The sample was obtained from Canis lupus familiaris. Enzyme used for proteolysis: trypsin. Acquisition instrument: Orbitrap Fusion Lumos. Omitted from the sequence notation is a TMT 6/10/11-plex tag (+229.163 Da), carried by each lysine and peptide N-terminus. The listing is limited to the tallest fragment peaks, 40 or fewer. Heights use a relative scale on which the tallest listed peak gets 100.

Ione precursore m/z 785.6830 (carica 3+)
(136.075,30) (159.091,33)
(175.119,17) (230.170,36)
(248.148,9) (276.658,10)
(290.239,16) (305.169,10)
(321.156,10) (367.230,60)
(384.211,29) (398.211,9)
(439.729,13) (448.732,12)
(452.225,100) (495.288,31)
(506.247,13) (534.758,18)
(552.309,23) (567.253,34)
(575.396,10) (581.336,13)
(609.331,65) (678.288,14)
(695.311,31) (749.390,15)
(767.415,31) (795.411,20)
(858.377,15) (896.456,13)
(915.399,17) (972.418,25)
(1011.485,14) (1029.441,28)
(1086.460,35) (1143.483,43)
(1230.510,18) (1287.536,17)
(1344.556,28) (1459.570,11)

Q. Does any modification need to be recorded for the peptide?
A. No.

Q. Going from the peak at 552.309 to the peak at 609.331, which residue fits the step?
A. Gap: 57.022 | Match: glycine (G) | Residue mass: 57.021

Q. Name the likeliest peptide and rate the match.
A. HQGGWTDGGSGGGGGYQDGGYR, confident, 99%

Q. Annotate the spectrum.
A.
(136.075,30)[imm. Y] (159.091,33)[imm. W]
(175.119,17)[y1] (230.170,36)[cleaved tag]
(248.148,9)[b2 2+] (276.658,10)[b3 2+]
(290.239,16)[unknown] (305.169,10)[b4 2+]
(321.156,10)[y2-NH3] (367.230,60)[b1]
(384.211,29)[unknown] (398.211,9)[b5 2+]
(439.729,13)[b6-H2O 2+] (448.732,12)[b6 2+]
(452.225,100)[y4] (495.288,31)[b2]
(506.247,13)[b7 2+] (534.758,18)[b8 2+]
(552.309,23)[b3] (567.253,34)[y5]
(575.396,10)[unknown] (581.336,13)[a4]
(609.331,65)[b4] (678.288,14)[y6-NH3]
(695.311,31)[y6] (749.390,15)[unknown]
(767.415,31)[a5] (795.411,20)[b5]
(858.377,15)[y7] (896.456,13)[b6]
(915.399,17)[y8] (972.418,25)[y9]
(1011.485,14)[b7] (1029.441,28)[y10]
(1086.460,35)[y11] (1143.483,43)[y12]
(1230.510,18)[y13] (1287.536,17)[y14]
(1344.556,28)[y15] (1459.570,11)[unknown]